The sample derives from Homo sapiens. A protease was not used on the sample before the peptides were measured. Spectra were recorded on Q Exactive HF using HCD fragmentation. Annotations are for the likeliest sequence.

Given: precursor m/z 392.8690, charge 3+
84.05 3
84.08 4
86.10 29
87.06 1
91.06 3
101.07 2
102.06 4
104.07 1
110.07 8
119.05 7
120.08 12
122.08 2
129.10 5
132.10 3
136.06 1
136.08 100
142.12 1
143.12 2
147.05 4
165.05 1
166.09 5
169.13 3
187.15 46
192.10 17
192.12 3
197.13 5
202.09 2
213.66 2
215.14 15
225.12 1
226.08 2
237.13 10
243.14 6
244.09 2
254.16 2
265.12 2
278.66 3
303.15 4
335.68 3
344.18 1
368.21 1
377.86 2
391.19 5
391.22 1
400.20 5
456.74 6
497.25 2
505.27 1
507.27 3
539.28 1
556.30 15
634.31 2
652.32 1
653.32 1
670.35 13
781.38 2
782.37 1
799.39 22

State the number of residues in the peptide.
9 residues.

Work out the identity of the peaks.
* 166.09 = y1
* 303.15 = y2
* 556.30 = y4
* 278.66 = y4++
* 670.35 = y5
* 335.68 = y5++
* 799.39 = y6
* 400.20 = y6++
* 456.74 = y7++
* 507.27 = y8++
* 265.12 = b2
* 539.28 = y4-NH3
* 653.32 = y5-NH3
* 781.38 = y6-H2O
* 782.37 = y6-NH3
* 391.19 = y6-H2O++
* 497.25 = b8-H2O++
* 237.13 = a2
* 187.15 = internal-TI-CO
* 197.13 = internal-TI-H2O
* 215.14 = internal-TI
* 225.12 = internal-IE-H2O
* 226.08 = internal-EN-H2O
* 243.14 = internal-IE
* 244.09 = internal-EN
* 254.16 = internal-PR
* 344.18 = internal-TIE
* 368.21 = internal-NPR
* 391.22 = internal-PRH
* 505.27 = internal-NPRH
* 84.05 = Imm-E-H2O
* 86.10 = Imm-L/I
* 87.06 = Imm-N
* 102.06 = Imm-E
* 110.07 = Imm-H
* 120.08 = Imm-F
* 136.08 = Imm-Y

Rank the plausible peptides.
YTIENPRHF
Probability correct: 99%

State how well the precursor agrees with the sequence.
Error in ppm: +10.9 (calculated m/z 392.8647).

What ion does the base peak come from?
m/z 136.08 corresponds to Imm-Y, i.e. the immonium ion of tyrosine.

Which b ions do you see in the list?
b2.

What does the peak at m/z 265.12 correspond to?
The identity of the m/z 265.12 peak is b2: the first 2 residues (YT), charge 1+.